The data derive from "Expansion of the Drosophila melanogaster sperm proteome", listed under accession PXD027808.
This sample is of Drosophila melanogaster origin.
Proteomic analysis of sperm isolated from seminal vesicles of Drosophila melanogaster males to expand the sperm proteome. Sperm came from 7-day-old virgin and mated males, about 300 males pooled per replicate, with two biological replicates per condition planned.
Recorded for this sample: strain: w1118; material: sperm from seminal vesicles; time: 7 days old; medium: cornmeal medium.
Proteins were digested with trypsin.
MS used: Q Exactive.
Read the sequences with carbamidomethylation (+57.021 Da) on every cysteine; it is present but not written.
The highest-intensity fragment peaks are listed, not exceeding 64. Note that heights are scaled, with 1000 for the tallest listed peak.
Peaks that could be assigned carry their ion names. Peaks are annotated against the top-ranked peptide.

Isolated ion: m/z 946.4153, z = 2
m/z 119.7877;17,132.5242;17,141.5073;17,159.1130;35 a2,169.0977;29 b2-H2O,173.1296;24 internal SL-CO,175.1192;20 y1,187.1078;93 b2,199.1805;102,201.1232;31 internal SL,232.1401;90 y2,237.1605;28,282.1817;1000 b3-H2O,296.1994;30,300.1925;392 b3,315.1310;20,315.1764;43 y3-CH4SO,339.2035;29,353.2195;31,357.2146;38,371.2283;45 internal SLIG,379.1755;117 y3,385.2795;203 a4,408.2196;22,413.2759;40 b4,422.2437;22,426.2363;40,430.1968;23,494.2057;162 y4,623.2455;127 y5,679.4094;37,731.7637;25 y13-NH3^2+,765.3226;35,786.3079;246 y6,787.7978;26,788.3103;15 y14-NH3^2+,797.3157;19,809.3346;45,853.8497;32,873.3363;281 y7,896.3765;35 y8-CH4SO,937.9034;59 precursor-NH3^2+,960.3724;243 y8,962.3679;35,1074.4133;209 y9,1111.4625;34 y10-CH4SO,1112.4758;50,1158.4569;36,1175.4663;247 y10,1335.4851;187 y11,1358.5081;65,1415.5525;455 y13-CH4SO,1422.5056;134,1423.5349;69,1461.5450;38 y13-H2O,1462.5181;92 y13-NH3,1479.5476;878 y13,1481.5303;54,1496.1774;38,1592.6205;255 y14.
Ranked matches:
1. VSLIGSCTNSSYEDM[+15.9949]GR, probability 99%
PTMs: oxidation on M15
Mass error: +3.8 ppm
Protein: Aconitate hydratase, mitochondrial (mAcon2, Q8T4D6)